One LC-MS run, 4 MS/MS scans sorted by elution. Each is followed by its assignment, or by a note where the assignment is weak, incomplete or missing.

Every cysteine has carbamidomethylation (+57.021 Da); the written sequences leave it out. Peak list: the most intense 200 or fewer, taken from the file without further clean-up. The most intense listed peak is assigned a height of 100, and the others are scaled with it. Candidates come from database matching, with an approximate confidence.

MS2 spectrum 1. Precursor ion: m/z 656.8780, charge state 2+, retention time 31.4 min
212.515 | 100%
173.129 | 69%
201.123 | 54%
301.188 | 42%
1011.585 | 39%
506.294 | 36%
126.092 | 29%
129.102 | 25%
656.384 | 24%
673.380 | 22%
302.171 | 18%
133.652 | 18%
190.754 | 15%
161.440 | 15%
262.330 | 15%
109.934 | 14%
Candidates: {"TVTPAK(+42.01)AVTTPGK": "90%"}
Calculated mass: 1311.7398 Da | Precursor error: +1.2 ppm | Share of listed intensity explained: 62% | From protein: Nucleolin (NCL, P19338) | Position in protein: 97-109 | Taxon: Homo sapiens
Peak labels: 126.092 imm(K(ac)-NH3), 129.102 y1-H2O, 173.129 a2, 201.123 b2, 301.188 y3, 302.171 b3, 506.294 y10 2+, 673.380 y7, 1011.585 y10

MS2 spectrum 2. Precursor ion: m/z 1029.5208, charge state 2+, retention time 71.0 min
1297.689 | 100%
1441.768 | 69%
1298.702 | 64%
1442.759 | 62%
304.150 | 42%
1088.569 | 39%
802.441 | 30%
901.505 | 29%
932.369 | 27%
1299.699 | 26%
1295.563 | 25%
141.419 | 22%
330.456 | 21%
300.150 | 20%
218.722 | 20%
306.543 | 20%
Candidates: {"ESTEK(+42.01)GSPLGEVVEQGITR": "50%", "(+42.01)-ESTEKGSPLGEVVEQGITR": "10%"}
The site of the modification is ambiguous.
Peak labels (best match): 802.441 y7, 901.505 y8, 1297.689 y12, 1298.702 y12 isotope, 1299.699 y12 2nd isotope, 1441.768 y14

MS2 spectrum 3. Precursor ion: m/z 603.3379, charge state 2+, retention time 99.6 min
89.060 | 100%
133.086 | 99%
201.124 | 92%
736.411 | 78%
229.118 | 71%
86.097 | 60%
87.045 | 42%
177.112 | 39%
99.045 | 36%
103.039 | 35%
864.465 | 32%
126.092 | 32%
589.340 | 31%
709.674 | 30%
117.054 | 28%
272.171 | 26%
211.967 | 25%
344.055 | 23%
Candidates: {"DLLQFFK(+42.01)PR": "99%"}
Calculated mass: 1204.6604 Da | Precursor error: +0.7 ppm | Share of listed intensity explained: 48% | From protein: Ubiquitin carboxyl-terminal hydrolase 7 (USP7, Q93009) | Position in protein: 863-871 | Taxon: Homo sapiens
Peak labels: 86.097 imm(L/I), 126.092 imm(K(ac)-NH3), 201.124 a2, 229.118 b2, 272.171 y2, 589.340 y4, 736.411 y5, 864.465 y6

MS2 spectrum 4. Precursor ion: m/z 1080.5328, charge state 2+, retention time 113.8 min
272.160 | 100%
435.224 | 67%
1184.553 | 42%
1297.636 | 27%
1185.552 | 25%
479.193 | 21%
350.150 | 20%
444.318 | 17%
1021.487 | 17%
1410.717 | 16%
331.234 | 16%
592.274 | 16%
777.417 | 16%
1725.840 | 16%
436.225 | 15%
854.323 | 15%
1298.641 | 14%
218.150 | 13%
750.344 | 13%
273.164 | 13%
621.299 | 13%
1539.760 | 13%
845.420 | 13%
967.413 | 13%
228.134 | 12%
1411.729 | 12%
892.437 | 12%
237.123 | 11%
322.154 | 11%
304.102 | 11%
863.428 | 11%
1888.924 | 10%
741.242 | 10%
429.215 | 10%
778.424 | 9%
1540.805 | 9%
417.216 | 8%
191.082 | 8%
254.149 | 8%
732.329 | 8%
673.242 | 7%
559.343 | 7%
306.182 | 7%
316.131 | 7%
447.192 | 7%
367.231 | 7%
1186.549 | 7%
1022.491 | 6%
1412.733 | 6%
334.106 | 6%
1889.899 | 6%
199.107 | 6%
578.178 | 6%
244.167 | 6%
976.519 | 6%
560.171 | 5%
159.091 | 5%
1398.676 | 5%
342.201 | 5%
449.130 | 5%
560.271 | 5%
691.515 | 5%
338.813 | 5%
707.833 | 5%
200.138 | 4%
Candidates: {"TK(+42.01)YWELIYEDSMDLIAK": "98%"}
Calculated mass: 2159.0497 Da | Precursor error: +0.6 ppm | Share of listed intensity explained: 80% | From protein: Citrate synthase, mitochondrial (CS, O75390) | Position in protein: 192-208 | Taxon: Homo sapiens
Peak labels: 159.091 imm(W), 200.138 y2-H2O, 218.150 y2, 244.167 a2, 254.149 b2-H2O, 272.160 b2, 273.164 b2 isotope, 316.131 int. WE, 322.154 int. YW-CO, 331.234 y3, 334.106 int. DSM, 342.201 int. DLI, 350.150 int. YW, 417.216 b3-H2O, 429.215 int. WEL, 435.224 b3, 436.225 b3 isotope, 444.318 y4, 447.192 int. SMDL, 449.130 int. DSMD, 479.193 int. YWE, 559.343 y5, 592.274 int. YWEL, 621.299 b4, 732.329 b5-H2O, 750.344 b5, 777.417 y7, 778.424 y7 isotope, 845.420 b6-H2O, 863.428 b6, 892.437 y8, 976.519 b7, 1021.487 y9, 1022.491 y9 isotope, 1184.553 y10, 1185.552 y10 isotope, 1186.549 y10 2nd isotope, 1297.636 y11, 1298.641 y11 isotope, 1410.717 y12, 1411.729 y12 isotope, 1412.733 y12 2nd isotope, 1539.760 y13, 1725.840 y14

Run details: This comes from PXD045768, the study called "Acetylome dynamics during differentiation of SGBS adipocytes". The sample derives from Homo sapiens. Conditions of this sample: strain: SGBS; material: differentiating adipocytes (cells); treatment: adipogenic differentiation; extract: acetyl-lysine immunoaffinity enriched peptides. The protein sample was treated with trypsin for digestion. The peptides were measured on Q Exactive HF.